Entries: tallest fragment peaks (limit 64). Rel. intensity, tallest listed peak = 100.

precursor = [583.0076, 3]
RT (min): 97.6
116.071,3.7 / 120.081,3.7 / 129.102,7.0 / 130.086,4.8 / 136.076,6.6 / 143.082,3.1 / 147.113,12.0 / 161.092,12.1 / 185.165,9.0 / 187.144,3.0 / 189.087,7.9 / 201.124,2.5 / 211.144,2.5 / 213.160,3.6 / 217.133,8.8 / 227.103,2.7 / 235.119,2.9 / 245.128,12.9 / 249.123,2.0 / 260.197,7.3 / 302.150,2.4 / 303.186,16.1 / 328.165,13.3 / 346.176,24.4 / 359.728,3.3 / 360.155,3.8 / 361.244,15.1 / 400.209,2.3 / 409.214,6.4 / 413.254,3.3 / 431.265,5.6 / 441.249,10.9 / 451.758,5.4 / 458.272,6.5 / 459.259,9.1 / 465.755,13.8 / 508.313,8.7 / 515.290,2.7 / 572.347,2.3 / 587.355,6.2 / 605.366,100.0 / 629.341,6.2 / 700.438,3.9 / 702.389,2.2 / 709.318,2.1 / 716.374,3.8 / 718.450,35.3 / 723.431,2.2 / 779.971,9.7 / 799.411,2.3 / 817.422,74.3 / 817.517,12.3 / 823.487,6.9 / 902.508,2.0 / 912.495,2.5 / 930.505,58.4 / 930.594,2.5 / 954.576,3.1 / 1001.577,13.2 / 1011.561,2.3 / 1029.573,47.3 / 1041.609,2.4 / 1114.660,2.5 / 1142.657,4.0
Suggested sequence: TSLRPFDLVIPFTIK, probability 99%
Formula: C84H135N19O21; Monoisotopic mass: 1746.0080 Da; Explained intensity: 91%; Protein match: Filamin-A (FLNA, P21333); Location: 1786-1800; Taxon: Homo sapiens; Order not shown by the fragments: P5-F6
Fragment ions:
immonium F	120.08
y1-H2O	129.10
y1-NH3	130.09
y1	147.11
a2	161.09
LV-CO internal	185.17
b2	189.09
SL internal	201.12
IP internal	211.14
LV internal	213.16
PF-CO internal	217.13
PF internal	245.13
FT internal	249.12
y2	260.20
y5++	303.19
PFT-H2O internal	328.17
PFT internal	346.18
y6++	359.73
PFD internal	360.16
y3	361.24
b7-H2O++	400.21
b7++	409.21
b4-NH3	441.25
b4	458.27
IPFT internal	459.26
b8++	465.76
y4	508.31
b9++	515.29
y5-H2O	587.36
y5	605.37
y6-H2O	700.44
b6	702.39
y6	718.45
y12++	723.43
y13++	779.97
b7-H2O	799.41
b7	817.42
y7	817.52
y14++	823.49
a8	902.51
b8-H2O	912.50
b8	930.51
y8	930.59
a9	1001.58
b9-H2O	1011.56
b9	1029.57
a10	1114.66
b10	1142.66

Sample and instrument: Taxon: Homo sapiens. Conditions of this sample: material: saliva; clinical group: healthy; fraction: 3. The fragmentation method was HCD.